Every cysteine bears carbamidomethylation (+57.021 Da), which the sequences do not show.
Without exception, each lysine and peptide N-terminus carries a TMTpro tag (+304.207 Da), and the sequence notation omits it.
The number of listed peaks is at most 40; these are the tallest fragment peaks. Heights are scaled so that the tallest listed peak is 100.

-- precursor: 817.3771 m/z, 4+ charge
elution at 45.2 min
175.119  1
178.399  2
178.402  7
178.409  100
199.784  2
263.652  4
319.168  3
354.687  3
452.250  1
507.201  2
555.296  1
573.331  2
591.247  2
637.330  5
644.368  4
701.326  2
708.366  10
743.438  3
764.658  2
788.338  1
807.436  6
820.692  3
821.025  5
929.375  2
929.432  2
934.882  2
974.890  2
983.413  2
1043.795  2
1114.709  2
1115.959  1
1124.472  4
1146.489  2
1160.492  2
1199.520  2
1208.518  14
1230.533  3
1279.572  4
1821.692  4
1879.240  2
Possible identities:
1) M[+15.9949]GQAVPAPTGAPPGGQPDYSAAWAEYYR plus a calcium ion in place of two protons (+37.947 Da), site not determined	toss-up
Measured neutral mass: 3265.479 Da
Peak identities: 175.119 = y1; 452.250 = b1; 573.331 = b3-CH4SO; 637.330 = b3; 644.368 = b4-CH4SO; 701.326 = y5; 708.366 = b4; 743.438 = b5-CH4SO; 807.436 = b5; 934.882 = y16(2+); 974.890 = y17-NH3(2+); 983.413 = y17(2+); 1146.489 = y21(2+); 1230.533 = y23(2+); 1279.572 = y10

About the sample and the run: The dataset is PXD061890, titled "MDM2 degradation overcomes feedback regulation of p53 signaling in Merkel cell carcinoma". Sample organism: Homo sapiens. Peptides were produced with trypsin as the protease. Instrument = Orbitrap Fusion Lumos; fragmentation = HCD.